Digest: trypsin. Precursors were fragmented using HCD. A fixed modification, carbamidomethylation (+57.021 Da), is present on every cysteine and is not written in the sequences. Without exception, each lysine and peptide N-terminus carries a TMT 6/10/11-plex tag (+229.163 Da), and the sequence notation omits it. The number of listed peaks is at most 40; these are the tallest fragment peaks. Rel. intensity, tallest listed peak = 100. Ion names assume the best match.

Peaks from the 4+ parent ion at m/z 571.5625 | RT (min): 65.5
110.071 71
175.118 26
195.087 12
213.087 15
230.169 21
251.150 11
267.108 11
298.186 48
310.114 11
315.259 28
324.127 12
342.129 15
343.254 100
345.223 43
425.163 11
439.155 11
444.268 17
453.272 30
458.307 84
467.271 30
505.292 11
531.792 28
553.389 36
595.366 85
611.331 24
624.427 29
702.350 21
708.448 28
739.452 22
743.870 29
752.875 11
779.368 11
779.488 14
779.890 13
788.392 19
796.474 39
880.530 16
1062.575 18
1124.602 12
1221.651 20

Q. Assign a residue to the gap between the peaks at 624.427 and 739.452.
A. A gap of 115.025 fits asparagine (N) with deamidation, residue mass 115.027.

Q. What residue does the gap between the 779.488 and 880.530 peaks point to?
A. Subtraction gives 101.042, which matches the residue mass of threonine (T) (101.048).

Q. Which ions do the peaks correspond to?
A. 110.071 -> H immonium, 175.118 -> y1, 195.087 -> int GH, 213.087 -> int PD, 230.169 -> whole tag, 251.150 -> int LH, 267.108 -> int HE, 298.186 -> y5 2+, 310.114 -> int N[+0.9840]GH, 315.259 -> a1, 324.127 -> int GHE, 342.129 -> int EPD, 343.254 -> b1, 345.223 -> y3, 439.155 -> int N[+0.9840]GHE, 458.307 -> y4, 467.271 -> b7 2+, 505.292 -> y9 2+, 531.792 -> b8 2+, 553.389 -> b3, 595.366 -> y5, 611.331 -> y11 2+, 624.427 -> b4, 702.350 -> b11 2+, 708.448 -> y6, 739.452 -> b5, 743.870 -> b12-H2O 2+, 752.875 -> b12 2+, 779.488 -> y7, 788.392 -> b13 2+, 796.474 -> b6, 880.530 -> y8, 1062.575 -> b8, 1124.602 -> y10, 1221.651 -> y11

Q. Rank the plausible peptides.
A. IPLAN[+0.9840]GHEPDETALHLAVR
Estimated confidence: confident, 99%

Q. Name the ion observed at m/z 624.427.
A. At m/z 624.427: b4, corresponding to the first 4 residues (IPLA), charge 1+.

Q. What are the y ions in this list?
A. y1, y3, y4, y5, y6, y7, y8, y9, y10 and y11.

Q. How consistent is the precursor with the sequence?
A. That is an error of -0.6 ppm, since the calculated m/z is 571.5628.

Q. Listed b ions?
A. b1, b3, b4, b5, b6, b7, b8, b11, b12 and b13.